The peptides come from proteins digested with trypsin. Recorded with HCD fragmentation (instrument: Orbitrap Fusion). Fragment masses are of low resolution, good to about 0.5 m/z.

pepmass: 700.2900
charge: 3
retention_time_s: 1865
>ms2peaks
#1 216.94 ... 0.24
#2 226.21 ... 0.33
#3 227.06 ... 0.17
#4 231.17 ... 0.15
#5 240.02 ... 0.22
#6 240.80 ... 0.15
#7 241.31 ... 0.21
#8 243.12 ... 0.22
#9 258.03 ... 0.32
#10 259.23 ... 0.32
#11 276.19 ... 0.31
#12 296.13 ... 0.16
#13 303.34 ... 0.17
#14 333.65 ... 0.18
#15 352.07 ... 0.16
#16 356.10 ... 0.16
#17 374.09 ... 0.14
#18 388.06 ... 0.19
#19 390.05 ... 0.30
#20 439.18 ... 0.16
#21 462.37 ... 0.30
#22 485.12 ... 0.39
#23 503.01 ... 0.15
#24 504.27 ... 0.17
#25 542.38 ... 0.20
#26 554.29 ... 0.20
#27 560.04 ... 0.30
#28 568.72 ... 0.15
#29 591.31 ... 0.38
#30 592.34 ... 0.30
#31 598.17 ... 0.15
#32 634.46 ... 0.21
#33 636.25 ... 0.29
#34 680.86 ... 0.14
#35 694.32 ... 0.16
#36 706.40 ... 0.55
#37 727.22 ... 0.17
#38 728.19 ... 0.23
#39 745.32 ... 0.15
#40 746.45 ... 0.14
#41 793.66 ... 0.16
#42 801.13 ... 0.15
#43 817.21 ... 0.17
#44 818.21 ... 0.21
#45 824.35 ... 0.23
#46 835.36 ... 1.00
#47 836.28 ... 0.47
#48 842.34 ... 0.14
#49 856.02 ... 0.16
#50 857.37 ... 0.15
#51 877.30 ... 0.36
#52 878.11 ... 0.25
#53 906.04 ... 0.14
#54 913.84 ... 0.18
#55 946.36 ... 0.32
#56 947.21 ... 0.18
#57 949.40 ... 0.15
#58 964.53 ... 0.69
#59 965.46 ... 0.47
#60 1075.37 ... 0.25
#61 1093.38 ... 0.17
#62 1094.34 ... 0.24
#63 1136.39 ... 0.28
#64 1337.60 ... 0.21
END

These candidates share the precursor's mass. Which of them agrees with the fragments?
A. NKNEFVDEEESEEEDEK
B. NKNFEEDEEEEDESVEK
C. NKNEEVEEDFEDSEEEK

The answer is B. Matched ions (b and y): 3 for A, 15 for B and 2 for C.

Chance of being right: 0.99
Peaks accounted for: 243.12 -> b2, 276.19 -> y2, 439.18 -> b7^2, 462.37 -> y4, 504.27 -> b4, 568.72 -> b9^2, 591.31 -> y5, 694.32 -> precursor-18^3, 706.40 -> y6, 745.32 -> b6-17, 835.36 -> y7, 836.28 -> y7 iso1, 877.30 -> b7, 878.11 -> b7 iso1, 964.53 -> y8, 965.46 -> y8 iso1, 1093.38 -> y9, 1337.60 -> y11